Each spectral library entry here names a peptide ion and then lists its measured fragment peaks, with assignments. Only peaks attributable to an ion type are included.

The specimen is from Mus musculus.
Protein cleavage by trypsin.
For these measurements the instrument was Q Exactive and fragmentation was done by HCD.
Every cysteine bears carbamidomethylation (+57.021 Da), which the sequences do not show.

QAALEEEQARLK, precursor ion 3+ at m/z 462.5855
873.484=20 = y7
744.438=28 = y6
624.300=23 = b6-18
615.395=39 = y5
593.826=43 = y10^2+
558.308=51 = y9^2+
501.765=75 = y8^2+
495.258=34 = b5-18
492.760=62 = y8-18^2+
487.338=36 = y4
456.582=100 = parent-18^3+
437.243=28 = y7^2+
428.239=24 = y7-18^2+
366.215=26 = b4-18
363.717=18 = y6-18^2+
147.113=45 = y1
130.087=27 = y1-17
129.103=65 = y1-18
102.056=57 = imm(E)
101.072=23 = a1
ID confidence: 0.99

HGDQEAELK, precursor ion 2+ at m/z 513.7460
889.426=19 = y8
880.374=8 = b8
832.401=5 = y7
767.297=46 = b7
749.289=3 = b7-18
739.304=6 = a7
717.382=2 = y6
638.254=15 = b6
567.216=17 = b5
504.741=11 = parent-18^2+
460.276=10 = y4
438.174=4 = b4
389.240=4 = y3
371.228=4 = y3-18
319.631=6 = b6^2+
310.115=7 = b3
292.105=4 = b3-18
260.198=48 = y2
242.187=7 = y2-18
201.088=5 = int EA
195.088=20 = b2
147.113=55 = y1
130.087=26 = y1-17
129.103=44 = y1-18
110.072=100 = imm(H)
102.056=11 = imm(E)
86.097=30 = imm(L/I)
84.082=27 = imm(K-17)
ID confidence: 0.99

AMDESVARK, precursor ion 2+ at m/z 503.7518
804.422=65 = y7
689.394=29 = y6
671.387=7 = y6-18
560.353=43 = y5
494.753=10 = parent-18^2+
473.324=11 = y4
468.236=36 = y8^2+
402.715=24 = y7^2+
374.253=16 = y3
345.198=4 = y6^2+
318.113=26 = b3
303.216=3 = y2
258.147=12 = int SVA
247.077=9 = int MD
245.079=10 = int DE
217.084=3 = int ES
203.085=34 = b2
175.091=100 = a2
147.113=24 = y1
130.087=11 = y1-17
129.103=32 = y1-18
104.054=4 = imm(M)
84.082=32 = imm(K-17)
72.082=4 = imm(V)
ID confidence: 0.99

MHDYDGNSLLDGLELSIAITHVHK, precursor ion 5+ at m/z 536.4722
1005.587=37 = y9
920.328=38 = b8
902.318=47 = b8-18
833.291=35 = b7
805.468=100 = y7
766.929=35 = y14^2+
734.433=49 = y6
719.249=20 = b6
716.425=19 = y6-18
650.771=17 = b12-18^2+
624.364=42 = y11^2+
621.350=60 = y5
615.355=44 = y11-18^2+
559.841=71 = y10^2+
503.294=91 = y9^2+
460.665=19 = b8^2+
459.778=32 = y8^2+
451.661=16 = b8-18^2+
403.241=64 = y7^2+
286.141=18 = int LDG
284.174=21 = y2
269.108=17 = b2
215.140=37 = int IT
201.124=45 = int SL
ID confidence: 0.99